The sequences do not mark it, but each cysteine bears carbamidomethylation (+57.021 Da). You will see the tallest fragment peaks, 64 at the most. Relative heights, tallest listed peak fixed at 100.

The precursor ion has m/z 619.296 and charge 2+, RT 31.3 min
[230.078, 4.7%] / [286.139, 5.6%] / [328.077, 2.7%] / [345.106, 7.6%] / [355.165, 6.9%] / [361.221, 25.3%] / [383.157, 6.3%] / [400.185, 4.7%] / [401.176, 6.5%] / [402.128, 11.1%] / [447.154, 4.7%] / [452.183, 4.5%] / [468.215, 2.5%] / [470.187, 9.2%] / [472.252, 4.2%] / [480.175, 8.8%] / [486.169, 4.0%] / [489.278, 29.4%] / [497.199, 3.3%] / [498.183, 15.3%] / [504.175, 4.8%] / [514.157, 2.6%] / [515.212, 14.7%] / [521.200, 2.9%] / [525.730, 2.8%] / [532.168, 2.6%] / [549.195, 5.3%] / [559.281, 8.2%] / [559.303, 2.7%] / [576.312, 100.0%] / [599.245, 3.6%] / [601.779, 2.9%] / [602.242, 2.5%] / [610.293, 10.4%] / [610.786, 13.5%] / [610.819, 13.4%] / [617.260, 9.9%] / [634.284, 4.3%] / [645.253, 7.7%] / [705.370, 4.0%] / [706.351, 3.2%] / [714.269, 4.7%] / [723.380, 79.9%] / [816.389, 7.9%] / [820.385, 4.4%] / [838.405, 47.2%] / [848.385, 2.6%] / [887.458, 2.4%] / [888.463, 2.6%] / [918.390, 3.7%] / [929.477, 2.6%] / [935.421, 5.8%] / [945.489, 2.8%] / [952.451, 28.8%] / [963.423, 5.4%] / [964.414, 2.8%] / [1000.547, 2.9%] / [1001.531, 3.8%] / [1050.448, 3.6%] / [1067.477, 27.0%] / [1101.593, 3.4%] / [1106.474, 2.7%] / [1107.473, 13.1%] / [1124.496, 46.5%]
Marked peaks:
* 361.221 = y3+ +SVR
* 489.278 = y4+ +Q
* 576.312 = y5+ +S
* 723.380 = y6+ +F
* 838.405 = y7+ +D
* 952.451 = y8+ +N
* 1067.477 = y9+ +D
* 1124.496 = y10+ +G
* 286.139 = b3+ +LGD
* 400.185 = b4+ +N
* 515.212 = b5+ +D
* 964.414 = b9+
* 472.252 = y4-NH3+
* 559.281 = y5-NH3+
* 705.370 = y6-H2O+
* 706.351 = y6-NH3+
* 935.421 = y8-NH3+
* 468.215 = y8-NH3++
* 1050.448 = y9-NH3+
* 525.730 = y9-NH3++
* 1107.473 = y10-NH3+
* 383.157 = b4-NH3+
* 497.199 = b5-H2O+
* 498.183 = b5-NH3+
* 645.253 = b6-NH3+
* 610.293 = prec-H2O++
* 610.786 = prec-NH3++
* 230.078 = DN internal
* 345.106 = DND internal
* 402.128 = GDND internal
Assignment: LGDNDFSQSVR (prob. 99%)
PTMs: none
Monoisotopic mass: 1236.5735 Da
Explained intensity: 77%
Bond coverage: 9 of 10
Measured neutral mass: 1236.577 Da

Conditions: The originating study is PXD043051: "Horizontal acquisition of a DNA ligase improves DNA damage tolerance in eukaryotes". The sample derives from Adineta vaga. Bdelloid rotifer Adineta vaga was exposed to X-ray radiation and its soluble proteome was compared with non-irradiated animals at several times after irradiation. The aim was to find proteins induced by ionizing radiation, such as a horizontally acquired DNA ligase. The sample: material: whole animal soluble protein extract. Enzyme used for proteolysis: trypsin. Spectra were acquired on timsTOF Pro.